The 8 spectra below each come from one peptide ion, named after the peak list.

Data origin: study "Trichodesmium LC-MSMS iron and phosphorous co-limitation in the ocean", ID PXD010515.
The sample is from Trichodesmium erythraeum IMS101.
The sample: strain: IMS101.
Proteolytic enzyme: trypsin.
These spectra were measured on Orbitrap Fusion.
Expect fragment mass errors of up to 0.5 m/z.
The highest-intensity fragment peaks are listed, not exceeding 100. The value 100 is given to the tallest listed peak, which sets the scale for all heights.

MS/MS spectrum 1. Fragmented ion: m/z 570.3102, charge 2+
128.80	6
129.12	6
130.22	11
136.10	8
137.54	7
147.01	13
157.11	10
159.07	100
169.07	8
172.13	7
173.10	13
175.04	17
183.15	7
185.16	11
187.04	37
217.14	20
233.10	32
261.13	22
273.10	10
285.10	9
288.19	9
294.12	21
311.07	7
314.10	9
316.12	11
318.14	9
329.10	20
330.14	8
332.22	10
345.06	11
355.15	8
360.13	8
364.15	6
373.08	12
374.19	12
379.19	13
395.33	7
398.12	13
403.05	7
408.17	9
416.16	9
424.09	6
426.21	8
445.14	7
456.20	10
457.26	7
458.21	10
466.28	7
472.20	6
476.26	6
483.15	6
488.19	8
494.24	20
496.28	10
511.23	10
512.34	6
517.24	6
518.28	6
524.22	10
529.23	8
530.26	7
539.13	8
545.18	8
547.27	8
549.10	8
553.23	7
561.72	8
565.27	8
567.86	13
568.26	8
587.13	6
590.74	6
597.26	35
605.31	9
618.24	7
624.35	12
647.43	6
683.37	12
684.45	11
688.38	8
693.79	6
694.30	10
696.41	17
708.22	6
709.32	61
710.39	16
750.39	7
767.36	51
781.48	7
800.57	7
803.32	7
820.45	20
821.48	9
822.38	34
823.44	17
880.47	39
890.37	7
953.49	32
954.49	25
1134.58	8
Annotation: {"147.01": "y1 +K", "294.12": "y2 +F", "494.24": "y4 +SL", "709.32": "y6 +SQ", "355.15": "y6(2+)", "822.38": "y7 +L", "953.49": "y8 +M", "187.04": "b2 +SV", "318.14": "b3 +M", "518.28": "b5 +LS", "129.12": "y1-H2O", "476.26": "y4-H2O", "605.31": "y5-NH3", "169.07": "b2-H2O", "159.07": "a2", "618.24": "a6", "710.39": "y6+i", "823.44": "y7+i", "954.49": "y8+i"}
Call: SVMLSQSLFK (99%)
Molecular formula: C51H86N12O15S; Mass error: +0.2 ppm; Source protein: 8-amino-7-oxononanoate synthase (Tery_1973, Q113V0); Taxon: Trichodesmium erythraeum

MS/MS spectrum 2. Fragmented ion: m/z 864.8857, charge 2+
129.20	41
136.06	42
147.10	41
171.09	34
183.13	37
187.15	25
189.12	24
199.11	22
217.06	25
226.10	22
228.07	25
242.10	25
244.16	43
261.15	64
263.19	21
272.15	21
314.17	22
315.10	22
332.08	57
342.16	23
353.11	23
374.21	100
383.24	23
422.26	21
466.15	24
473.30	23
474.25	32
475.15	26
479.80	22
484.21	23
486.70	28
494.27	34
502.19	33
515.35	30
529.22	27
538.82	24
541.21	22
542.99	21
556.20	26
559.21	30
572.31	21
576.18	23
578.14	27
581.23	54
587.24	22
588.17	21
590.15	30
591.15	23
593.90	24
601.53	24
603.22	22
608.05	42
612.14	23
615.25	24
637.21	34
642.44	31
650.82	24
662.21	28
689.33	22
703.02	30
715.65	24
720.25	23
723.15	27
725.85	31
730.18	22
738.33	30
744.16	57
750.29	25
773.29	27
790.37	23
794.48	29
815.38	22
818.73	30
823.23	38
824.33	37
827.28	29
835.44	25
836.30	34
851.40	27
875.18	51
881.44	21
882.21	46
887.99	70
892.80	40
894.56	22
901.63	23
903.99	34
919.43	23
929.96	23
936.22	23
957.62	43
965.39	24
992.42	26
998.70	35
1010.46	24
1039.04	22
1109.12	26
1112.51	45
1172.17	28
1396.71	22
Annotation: {"147.10": "y1 +K", "261.15": "y2 +N", "374.21": "y3 +L", "473.30": "y4 +V", "965.39": "y8", "1112.51": "y9 +F", "171.09": "b2 +LG", "272.15": "b3 +T", "502.19": "b5 +DD", "484.21": "b5-H2O", "244.16": "a3", "474.25": "a5 or y8-H2O(2+)"}
Call: LGTDDDFDDDFVLNK (90%)
Molecular formula: C75H109N17O30; Mass error: +2.4 ppm; Source protein: Carbohydrate-selective porin OprB (Tery_4465, Q10WC2); Taxon: Trichodesmium erythraeum

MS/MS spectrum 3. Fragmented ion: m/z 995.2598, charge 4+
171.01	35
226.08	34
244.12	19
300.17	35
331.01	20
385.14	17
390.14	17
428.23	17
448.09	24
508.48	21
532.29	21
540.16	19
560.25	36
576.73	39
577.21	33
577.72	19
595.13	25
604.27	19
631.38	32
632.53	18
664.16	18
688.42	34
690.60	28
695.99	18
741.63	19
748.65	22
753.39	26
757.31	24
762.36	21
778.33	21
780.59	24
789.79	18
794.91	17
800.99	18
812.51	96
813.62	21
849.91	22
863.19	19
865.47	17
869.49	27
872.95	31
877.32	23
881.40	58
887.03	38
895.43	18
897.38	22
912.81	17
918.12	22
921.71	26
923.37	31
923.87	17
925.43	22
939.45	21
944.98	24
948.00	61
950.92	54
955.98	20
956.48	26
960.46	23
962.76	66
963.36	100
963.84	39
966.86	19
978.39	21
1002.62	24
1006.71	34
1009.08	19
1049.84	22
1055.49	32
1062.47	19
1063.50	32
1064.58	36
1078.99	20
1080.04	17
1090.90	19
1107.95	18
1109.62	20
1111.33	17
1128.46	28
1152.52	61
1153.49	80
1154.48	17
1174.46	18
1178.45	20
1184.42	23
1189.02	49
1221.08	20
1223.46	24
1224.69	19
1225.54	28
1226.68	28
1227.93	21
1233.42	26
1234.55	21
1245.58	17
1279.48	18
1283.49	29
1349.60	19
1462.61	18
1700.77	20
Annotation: {"390.14": "y3 +NTR", "560.25": "y5 +GI", "631.38": "y6 +A", "869.49": "y8 +TH", "956.48": "y9 +S", "1055.49": "y10 +V", "1152.52": "y11 +P", "576.73": "y11(2+)", "849.91": "y16(2+)", "1245.58": "y23(2+)", "171.01": "b2 +VA", "300.17": "b3 +E", "923.37": "b8", "1189.02": "b22(2+)", "939.45": "y9-NH3", "1700.77": "b32-H2O(2+)", "385.14": "a4 or y7(2+)", "1223.46": "y12 or b23-H2O(2+)"}
Call: VAEIIIQRPGDSPIQQC(cam)VSTSPSYQAPVSTHAGINTR (99%)
Molecular formula: C170H277N51O57S; Mass error: +0.9 ppm; Source protein: Carboxysome assembly protein CcmM (Tery_3849, Q10XY3); Taxon: Trichodesmium erythraeum

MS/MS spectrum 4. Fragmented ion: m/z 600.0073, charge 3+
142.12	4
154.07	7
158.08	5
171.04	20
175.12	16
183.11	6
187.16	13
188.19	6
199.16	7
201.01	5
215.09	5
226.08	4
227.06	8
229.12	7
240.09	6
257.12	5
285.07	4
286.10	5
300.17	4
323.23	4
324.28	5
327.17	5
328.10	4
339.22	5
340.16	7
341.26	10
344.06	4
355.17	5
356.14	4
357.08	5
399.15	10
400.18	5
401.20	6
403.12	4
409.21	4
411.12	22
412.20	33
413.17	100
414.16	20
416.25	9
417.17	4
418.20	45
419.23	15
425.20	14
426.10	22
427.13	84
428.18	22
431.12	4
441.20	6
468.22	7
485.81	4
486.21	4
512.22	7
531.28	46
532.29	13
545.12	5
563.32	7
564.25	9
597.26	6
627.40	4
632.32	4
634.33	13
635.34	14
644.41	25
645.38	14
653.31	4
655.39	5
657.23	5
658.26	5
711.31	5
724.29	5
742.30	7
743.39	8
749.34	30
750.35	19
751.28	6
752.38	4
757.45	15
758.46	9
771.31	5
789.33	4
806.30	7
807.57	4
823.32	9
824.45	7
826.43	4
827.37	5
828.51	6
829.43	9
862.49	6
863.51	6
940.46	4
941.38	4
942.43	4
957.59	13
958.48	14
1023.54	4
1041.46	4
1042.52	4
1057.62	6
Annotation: {"175.12": "y1 +R", "418.20": "y4 +GSV", "531.28": "y5 +L", "644.41": "y6 +I", "757.45": "y7 +L", "828.51": "y8 +A", "957.59": "y9 +E", "215.09": "b2 +TI", "486.21": "b5 +DGV", "742.30": "b7 +QQ", "1041.46": "b10 +VEA", "634.33": "b12(2+) +LI", "158.08": "y1-NH3", "401.20": "y4-NH3", "627.40": "y6-NH3", "468.22": "b5-H2O", "597.26": "b6-NH3", "724.29": "b7-H2O", "412.20": "b8-H2O(2+)", "1023.54": "b10-H2O", "187.16": "a2", "419.23": "y4+i", "532.29": "y5+i", "645.38": "y6+i", "758.46": "y7+i"}
Call: TIDGVQQVEALILGSVR (99%)
Molecular formula: C78H136N22O26; Mass error: +0.3 ppm; Source protein: Uncharacterized protein (Tery_2797, Q110V1); Taxon: Trichodesmium erythraeum

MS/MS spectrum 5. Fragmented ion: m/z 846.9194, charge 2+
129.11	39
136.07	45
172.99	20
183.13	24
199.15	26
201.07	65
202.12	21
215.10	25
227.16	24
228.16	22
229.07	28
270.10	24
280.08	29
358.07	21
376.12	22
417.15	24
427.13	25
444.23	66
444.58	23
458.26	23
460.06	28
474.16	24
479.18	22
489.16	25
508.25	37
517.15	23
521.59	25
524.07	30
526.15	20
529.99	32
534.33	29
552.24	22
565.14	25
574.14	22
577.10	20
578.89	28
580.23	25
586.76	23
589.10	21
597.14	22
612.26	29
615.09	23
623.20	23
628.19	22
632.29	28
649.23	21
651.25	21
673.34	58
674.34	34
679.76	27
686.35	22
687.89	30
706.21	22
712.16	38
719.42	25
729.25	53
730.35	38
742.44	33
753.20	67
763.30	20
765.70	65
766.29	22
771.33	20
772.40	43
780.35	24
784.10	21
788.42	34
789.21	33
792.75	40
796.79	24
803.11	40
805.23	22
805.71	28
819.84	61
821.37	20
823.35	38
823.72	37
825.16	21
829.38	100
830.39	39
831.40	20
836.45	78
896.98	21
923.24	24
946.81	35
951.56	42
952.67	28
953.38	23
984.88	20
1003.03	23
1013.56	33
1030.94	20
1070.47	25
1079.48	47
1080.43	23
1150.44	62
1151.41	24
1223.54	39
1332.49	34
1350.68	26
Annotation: {"823.35": "y7", "951.56": "y8 +Q", "1079.48": "y9 +Q", "1150.44": "y10 +A", "1350.68": "y12 +TV", "742.44": "b7", "270.10": "y2-H2O", "229.07": "b2-NH3", "526.15": "b5-NH3", "597.14": "b6-NH3", "427.13": "b4-NH3 or y4-NH3", "444.23": "y4 or b4", "136.07": "imm(Y)", "952.67": "y8+i", "1080.43": "y9+i", "1151.41": "y10+i"}
Call: MNPTVAQQYTDGVLR (90%)
Molecular formula: C72H117N21O24S; Mass error: -3.5 ppm; Source protein: Lytic transglycosylase, catalytic (Tery_2092, Q113J3); Taxon: Trichodesmium erythraeum

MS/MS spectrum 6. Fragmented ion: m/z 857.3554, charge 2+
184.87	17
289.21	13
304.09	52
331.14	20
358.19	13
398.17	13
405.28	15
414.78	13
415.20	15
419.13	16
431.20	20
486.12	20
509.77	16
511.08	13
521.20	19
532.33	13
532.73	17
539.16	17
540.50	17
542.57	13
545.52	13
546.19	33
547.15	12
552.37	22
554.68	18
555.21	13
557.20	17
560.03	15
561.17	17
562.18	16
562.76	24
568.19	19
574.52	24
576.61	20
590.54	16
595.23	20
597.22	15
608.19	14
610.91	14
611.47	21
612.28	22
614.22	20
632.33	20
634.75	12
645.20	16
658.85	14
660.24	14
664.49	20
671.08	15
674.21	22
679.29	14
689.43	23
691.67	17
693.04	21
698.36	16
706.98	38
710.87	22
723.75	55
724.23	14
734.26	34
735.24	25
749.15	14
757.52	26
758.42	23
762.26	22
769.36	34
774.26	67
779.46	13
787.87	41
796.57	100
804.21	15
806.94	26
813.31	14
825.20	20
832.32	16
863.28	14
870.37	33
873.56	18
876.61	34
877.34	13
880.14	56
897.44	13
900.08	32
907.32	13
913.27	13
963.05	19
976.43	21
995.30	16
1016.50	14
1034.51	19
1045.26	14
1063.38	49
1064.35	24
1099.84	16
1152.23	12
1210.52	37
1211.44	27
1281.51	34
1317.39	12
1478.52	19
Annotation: {"304.09": "y2 +ER", "419.13": "y3 +D", "734.26": "y6 +AED", "863.28": "y7 +E", "976.43": "y8 +I", "1063.38": "y9 +S", "532.33": "y9(2+)", "1210.52": "y10 +F", "1281.51": "y11 +A", "645.20": "y5-H2O", "486.12": "b6-H2O", "1064.35": "y9+i", "1211.44": "y10+i"}
Call: SGC(cam)GAAFSIEAEDDER (90%)
Molecular formula: C68H104N20O30S; Mass error: +0.8 ppm; Source protein: AMP-dependent synthetase and ligase (Tery_3181, Q10ZL8); Taxon: Trichodesmium erythraeum

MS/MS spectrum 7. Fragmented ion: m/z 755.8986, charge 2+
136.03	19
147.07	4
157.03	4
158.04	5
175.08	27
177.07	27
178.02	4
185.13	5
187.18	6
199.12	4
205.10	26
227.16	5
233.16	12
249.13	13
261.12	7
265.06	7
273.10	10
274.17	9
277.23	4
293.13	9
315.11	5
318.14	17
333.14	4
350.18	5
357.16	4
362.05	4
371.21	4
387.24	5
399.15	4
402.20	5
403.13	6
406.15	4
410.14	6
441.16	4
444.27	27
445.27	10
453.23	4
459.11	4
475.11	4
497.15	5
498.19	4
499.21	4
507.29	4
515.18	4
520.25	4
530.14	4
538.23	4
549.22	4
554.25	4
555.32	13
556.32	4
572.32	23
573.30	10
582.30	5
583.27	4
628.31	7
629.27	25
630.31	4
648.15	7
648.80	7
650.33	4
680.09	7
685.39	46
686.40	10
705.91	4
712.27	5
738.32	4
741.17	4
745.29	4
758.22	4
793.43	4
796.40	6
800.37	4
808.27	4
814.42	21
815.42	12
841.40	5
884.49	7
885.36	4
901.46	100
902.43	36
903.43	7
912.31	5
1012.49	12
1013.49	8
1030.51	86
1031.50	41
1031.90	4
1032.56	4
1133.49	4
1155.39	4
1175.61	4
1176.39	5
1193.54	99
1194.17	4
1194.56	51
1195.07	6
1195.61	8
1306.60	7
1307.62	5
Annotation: {"175.08": "y1 +R", "274.17": "y2 +V", "387.24": "y3 +L", "444.27": "y4 +G", "572.32": "y5 +Q", "685.39": "y6 +I", "814.42": "y7 +E", "901.46": "y8 +S", "1030.51": "y9 +E", "1193.54": "y10 +Y", "1306.60": "y11 +I", "205.10": "b2 +GF", "318.14": "b3 +I", "157.03": "y1-H2O", "158.04": "y1-NH3", "554.25": "y5-H2O", "555.32": "y5-NH3", "796.40": "y7-H2O", "884.49": "y8-NH3", "1012.49": "y9-H2O", "1175.61": "y10-H2O", "808.27": "b7-H2O", "177.07": "a2", "453.23": "a4", "582.30": "a5", "136.03": "imm(Y)", "445.27": "y4+i", "556.32": "y5-NH3+i", "573.30": "y5+i", "686.40": "y6+i", "815.42": "y7+i", "885.36": "y8-NH3+i", "902.43": "y8+i", "1031.50": "y9+i", "1307.62": "y11+i"}
Call: GFIYESEIQGLVR (99%)
Molecular formula: C69H107N17O21; Mass error: -0.1 ppm; Source protein: Sulfatase-modifying factor enzyme-like domain-containing protein (Tery_2415, Q112E2); Taxon: Trichodesmium erythraeum

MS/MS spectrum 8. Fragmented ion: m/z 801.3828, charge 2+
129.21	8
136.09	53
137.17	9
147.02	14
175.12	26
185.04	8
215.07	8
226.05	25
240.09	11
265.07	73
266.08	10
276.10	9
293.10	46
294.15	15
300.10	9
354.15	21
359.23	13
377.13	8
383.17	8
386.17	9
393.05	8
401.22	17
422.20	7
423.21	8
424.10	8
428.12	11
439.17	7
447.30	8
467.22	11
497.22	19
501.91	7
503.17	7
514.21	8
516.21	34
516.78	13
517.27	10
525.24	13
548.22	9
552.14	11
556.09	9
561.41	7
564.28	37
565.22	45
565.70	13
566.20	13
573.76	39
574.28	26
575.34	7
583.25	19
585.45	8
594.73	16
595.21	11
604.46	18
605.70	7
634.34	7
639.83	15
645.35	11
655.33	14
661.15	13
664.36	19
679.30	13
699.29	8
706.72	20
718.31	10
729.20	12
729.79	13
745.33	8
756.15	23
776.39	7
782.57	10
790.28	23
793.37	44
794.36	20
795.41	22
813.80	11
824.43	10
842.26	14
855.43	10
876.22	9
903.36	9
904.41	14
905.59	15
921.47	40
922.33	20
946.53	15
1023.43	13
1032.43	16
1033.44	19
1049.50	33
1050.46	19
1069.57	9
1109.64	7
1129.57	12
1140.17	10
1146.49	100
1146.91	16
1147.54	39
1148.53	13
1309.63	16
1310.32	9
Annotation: {"175.12": "y1 +R", "401.22": "y3 +II", "564.28": "y4 +Y", "679.30": "y5 +D", "793.37": "y6 +N", "921.47": "y7 +Q", "1049.50": "y8 +Q", "1146.49": "y9 +P", "573.76": "y9(2+)", "1309.63": "y10 +Y", "655.33": "y10(2+)", "293.10": "b2 +YE", "383.17": "y3-H2O", "776.39": "y6-NH3", "904.41": "y7-NH3", "1032.43": "y8-NH3", "516.21": "y8-H2O(2+)", "1129.57": "y9-NH3", "439.17": "b3-NH3", "265.07": "a2", "428.12": "a3", "525.24": "a4 or y8(2+)", "794.36": "y6+i", "922.33": "y7+i", "1050.46": "y8+i"}
Call: YEYPQQNDYIIR (99%)
Molecular formula: C73H104N18O23; Mass error: -0.7 ppm; Source protein: Metallophosphoesterase (Tery_0082, Q11A84); Taxon: Trichodesmium erythraeum